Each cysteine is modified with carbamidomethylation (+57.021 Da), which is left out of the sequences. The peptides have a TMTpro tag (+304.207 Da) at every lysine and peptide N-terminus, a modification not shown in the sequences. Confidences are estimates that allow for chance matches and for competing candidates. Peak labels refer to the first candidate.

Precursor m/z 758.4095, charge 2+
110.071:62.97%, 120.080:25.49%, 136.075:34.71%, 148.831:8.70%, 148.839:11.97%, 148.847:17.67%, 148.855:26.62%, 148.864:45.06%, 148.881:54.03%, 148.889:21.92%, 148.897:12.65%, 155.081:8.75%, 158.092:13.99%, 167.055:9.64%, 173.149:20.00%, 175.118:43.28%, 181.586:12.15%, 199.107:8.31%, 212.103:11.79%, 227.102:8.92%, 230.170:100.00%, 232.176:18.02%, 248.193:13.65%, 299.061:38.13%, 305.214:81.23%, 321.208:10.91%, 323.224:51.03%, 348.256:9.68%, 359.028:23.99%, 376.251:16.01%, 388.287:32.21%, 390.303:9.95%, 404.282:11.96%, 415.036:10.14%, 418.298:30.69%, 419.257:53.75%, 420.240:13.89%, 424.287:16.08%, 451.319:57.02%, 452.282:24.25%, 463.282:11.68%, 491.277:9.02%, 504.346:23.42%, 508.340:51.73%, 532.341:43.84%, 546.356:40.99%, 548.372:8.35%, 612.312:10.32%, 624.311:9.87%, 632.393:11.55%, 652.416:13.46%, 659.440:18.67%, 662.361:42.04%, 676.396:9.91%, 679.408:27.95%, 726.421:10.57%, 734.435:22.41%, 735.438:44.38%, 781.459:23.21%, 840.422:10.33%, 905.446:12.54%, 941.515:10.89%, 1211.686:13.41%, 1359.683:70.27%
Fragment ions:
451.319	y1 +K
676.396	y4 +N(-nh3)GA
452.282	b1 +F
612.312	b2 +C
840.422	b4 +LD
504.346	y2-H2O
424.287	a1
120.080	Imm-F
305.214	tag ion
Candidate sequences:
- FCLDN(-nh3)GAK, probability 40%
Measured neutral mass: 1514.804 Da

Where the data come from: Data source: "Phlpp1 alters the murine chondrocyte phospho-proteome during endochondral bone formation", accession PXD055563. The sample was prepared from Mus musculus. Sample details: material: chondrocytes; extract: total protein (unenriched); fraction: 01. The digestion used trypsin. Note that the instrument was Orbitrap Fusion Lumos.